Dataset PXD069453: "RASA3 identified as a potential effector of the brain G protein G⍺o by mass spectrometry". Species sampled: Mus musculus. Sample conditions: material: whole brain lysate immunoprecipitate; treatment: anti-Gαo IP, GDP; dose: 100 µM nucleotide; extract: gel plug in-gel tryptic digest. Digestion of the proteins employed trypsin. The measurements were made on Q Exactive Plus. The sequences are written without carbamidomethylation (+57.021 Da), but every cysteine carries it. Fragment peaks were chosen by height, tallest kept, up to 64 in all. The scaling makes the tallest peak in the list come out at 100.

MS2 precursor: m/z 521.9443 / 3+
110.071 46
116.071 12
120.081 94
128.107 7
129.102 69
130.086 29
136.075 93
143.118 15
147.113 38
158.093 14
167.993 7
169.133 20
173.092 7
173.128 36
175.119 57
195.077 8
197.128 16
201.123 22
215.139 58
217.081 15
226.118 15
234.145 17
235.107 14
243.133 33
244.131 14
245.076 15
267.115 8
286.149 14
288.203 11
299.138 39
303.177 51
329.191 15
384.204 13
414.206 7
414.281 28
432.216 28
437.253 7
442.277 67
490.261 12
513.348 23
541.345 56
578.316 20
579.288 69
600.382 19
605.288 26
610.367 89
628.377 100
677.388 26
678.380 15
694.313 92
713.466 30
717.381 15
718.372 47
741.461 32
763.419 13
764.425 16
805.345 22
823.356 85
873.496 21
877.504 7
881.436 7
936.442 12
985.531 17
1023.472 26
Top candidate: RATIVSLEDFEQR
Estimated probability: 99%
Formula: C67H110N20O23; Calculated monoisotopic mass: 1562.8053 Da; Precursor error: +3.7 ppm; Intensity explained: 64%; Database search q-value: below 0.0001; Protein match: Nuclear distribution protein nudE-like 1 (Ndel1, Q9ERR1); Location: 130-142; Species: Mus musculus; Order taken from the database: R1-T3
Fragment ions:
628.377  b6
120.081  F immonium
694.313  y5
610.367  b6-H2O
823.356  y6
579.288  y4
442.277  b4
215.139  internal TI
175.119  y1
541.345  b5
303.177  y2
173.128  internal SL-CO
243.133  internal LE
741.461  b7
713.466  a7
414.281  a4
432.216  y3
1023.472  y8
513.348  a5
805.345  y6-H2O
201.123  internal SL
600.382  a6
985.531  b9
197.128  internal TI-H2O
329.191  b3
217.081  internal ED-CO
245.076  internal ED
286.149  y2-NH3
158.093  y1-NH3
936.442  y7
173.092  internal AT
414.206  y3-H2O